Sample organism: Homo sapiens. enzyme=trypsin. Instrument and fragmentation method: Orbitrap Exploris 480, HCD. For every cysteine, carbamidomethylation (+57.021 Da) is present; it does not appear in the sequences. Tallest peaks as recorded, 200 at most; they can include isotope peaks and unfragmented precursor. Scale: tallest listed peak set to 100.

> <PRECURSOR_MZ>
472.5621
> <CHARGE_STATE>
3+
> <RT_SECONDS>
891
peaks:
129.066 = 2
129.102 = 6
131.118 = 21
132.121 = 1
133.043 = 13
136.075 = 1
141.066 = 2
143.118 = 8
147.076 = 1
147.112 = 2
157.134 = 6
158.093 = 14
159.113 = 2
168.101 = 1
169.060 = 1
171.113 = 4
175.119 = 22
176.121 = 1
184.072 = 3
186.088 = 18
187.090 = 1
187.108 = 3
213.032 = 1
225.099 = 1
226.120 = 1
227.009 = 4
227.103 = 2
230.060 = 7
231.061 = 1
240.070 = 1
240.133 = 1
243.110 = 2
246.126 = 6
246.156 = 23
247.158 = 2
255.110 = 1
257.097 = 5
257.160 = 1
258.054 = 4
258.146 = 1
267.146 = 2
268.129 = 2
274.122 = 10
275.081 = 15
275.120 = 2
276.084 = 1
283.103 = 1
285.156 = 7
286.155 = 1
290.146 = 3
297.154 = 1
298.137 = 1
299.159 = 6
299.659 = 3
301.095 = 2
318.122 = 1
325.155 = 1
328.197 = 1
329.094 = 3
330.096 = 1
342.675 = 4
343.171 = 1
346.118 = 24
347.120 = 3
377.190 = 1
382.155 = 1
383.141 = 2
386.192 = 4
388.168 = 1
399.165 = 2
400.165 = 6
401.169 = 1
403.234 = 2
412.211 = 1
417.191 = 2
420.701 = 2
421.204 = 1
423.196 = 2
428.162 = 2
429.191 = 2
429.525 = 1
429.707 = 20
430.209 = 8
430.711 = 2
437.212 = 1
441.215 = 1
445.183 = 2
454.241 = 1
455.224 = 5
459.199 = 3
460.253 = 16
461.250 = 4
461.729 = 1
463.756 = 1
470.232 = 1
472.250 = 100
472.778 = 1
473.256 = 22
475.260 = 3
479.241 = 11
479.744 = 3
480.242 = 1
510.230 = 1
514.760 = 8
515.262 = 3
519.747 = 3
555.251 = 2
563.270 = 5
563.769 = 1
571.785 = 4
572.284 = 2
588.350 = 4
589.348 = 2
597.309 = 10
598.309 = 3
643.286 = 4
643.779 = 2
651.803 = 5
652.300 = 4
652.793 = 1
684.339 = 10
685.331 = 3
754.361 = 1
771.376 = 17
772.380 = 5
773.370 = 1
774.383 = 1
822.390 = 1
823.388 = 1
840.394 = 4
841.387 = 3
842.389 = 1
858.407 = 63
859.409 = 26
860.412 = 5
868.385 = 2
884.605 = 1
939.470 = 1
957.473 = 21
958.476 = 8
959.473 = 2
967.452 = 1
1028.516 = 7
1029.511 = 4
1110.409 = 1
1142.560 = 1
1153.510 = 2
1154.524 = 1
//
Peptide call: ICNAVSSSHGLDR (prob. 99%)
Calculated monoisotopic mass: 1414.6623 Da; Mass error: +1.5 ppm; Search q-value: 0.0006; Protein: Histone acetyltransferase KAT6A (KAT6A, Q92794); Measured neutral mass: 1414.664 Da
Explained peaks: 133.043 [C(cam) immonium] | 143.118 [int. AV-CO] | 158.093 [y1-NH3] | 159.113 [int. VS-CO] | 171.113 [int. AV] | 175.119 [y1] | 176.121 [y1 M+1] | 186.088 [int. NA] | 187.090 [int. NA M+1] | 187.108 [int. VS] | 225.099 [int. SH] | 240.133 [int. AVS-H2O] | 246.126 [a2] | 258.146 [int. AVS] | 274.122 [b2] | 275.081 [int. CN] | 276.084 [int. CN M+1] | 285.156 [int. NAV] | 290.146 [y2] | 299.159 [y5++] | 299.659 [y5++ M+1] | 342.675 [y6++] | 346.118 [int. CNA] | 347.120 [int. CNA M+1] | 377.190 [y7-H2O++] | 386.192 [y7++] | 388.168 [b3] | 399.165 [int. SSSH] | 403.234 [y3] | 420.701 [y8-H2O++] | 421.204 [y8-H2O++ M+1] | 423.196 [int. HGLD] | 429.707 [y8++] | 430.209 [y8++ M+1] | 430.711 [y8++ M+2] | 445.183 [int. CNAV] | 459.199 [b4] | 460.253 [y4] | 470.232 [y9-H2O++] | 479.241 [y9++] | 479.744 [y9++ M+1] | 480.242 [y9++ M+2] | 514.760 [y10++] | 515.262 [y10++ M+1] | 555.251 [b11-NH3++] | 563.270 [y11-NH3++] | 563.769 [y11-NH3++ M+1] | 571.785 [y11++] | 572.284 [y11++ M+1] | 597.309 [y5] | 598.309 [y5 M+1] | 643.286 [y12-NH3++] | 651.803 [y12++] | 652.300 [y12++ M+1] | 684.339 [y6] | 771.376 [y7] | 772.380 [y7 M+1] | 840.394 [y8-H2O] | 858.407 [y8] | 859.409 [y8 M+1] | 860.412 [y8 M+2] | 939.470 [y9-H2O] | 957.473 [y9] | 958.476 [y9 M+1] | 959.473 [y9 M+2] | 1028.516 [y10] | 1029.511 [y10 M+1] | 1142.560 [y11]